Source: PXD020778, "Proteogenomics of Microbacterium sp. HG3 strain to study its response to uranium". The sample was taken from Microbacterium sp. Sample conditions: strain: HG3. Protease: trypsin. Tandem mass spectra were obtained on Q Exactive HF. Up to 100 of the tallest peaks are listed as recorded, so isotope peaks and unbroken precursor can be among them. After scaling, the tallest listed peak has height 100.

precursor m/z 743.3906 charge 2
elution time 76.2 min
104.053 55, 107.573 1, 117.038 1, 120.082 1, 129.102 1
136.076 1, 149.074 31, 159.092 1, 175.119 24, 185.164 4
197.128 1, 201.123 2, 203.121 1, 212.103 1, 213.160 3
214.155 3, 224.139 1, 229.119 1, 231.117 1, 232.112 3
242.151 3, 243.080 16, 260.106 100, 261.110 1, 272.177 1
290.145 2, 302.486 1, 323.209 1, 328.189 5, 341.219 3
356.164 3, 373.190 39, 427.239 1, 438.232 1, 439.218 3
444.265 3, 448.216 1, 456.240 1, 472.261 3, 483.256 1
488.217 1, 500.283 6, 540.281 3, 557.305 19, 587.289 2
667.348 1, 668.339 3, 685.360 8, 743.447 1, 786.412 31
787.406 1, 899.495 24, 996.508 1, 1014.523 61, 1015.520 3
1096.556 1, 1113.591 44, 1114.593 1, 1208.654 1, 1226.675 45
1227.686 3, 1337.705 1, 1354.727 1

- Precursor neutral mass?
  1484.767 Da, calculated as (m/z − 1.00728) × 2.

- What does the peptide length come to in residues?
  Its length is 13 residues.

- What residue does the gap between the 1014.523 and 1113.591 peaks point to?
  The two peaks differ by 99.068; this matches valine (V), residue mass 99.068.

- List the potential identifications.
    MQLVDITQGPLDR (confidence 0.99)

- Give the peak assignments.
  b2 = 260.106, y9 = 1014.523, imm(M) = 104.053, y11 = 1226.675, y10 = 1113.591, b3 = 373.190, y7 = 786.412, y1 = 175.119, y8 = 899.495, y5 = 557.305, b2-NH3 = 243.080, y6 = 685.360, y4 = 500.283, int LVD = 328.189, int LV-CO = 185.164, int QL = 242.151, y6-NH3 = 668.339, b3-NH3 = 356.164, a2 = 232.112, int QLV = 341.219, a4 = 444.265, y5-NH3 = 540.281, b4 = 472.261, int LV = 213.160, int QL-CO = 214.155, y11 isotope = 1227.686, y9 isotope = 1015.520, b5 = 587.289, y2 = 290.145, int DI-CO = 201.123, y12-NH3 = 1337.705, y12 = 1354.727, y11-H2O = 1208.654, y9-H2O = 996.508, y6-H2O = 667.348, int DI = 229.119, y4-NH3 = 483.256, y10 isotope = 1114.593, y10-NH3 = 1096.556, b2 isotope = 261.110

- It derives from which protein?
  PH domain-containing protein (PWF71_03185, A0AAJ5VCF8, Microbacterium maritypicum), residues 135 to 147; the same sequence is also encoded elsewhere (other genes: 2).